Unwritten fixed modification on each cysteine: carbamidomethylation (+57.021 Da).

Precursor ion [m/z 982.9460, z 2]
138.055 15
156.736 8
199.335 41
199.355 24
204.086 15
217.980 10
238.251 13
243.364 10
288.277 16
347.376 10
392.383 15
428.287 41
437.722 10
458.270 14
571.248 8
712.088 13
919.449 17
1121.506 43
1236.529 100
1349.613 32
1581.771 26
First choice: IGGSDWIDSDGDTTSPVSR, 90%
Modifications: none
Calculated monoisotopic mass: 1963.8759 Da
Mass error: +0.8 ppm
Intensity explained: 43%
Peak assignments:
458.270,y4
919.449,y9
1121.506,y11
1236.529,y12
1349.613,y13

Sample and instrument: The sample was taken from Schistosoma mansoni. Protease: trypsin. Run on Q Exactive HF.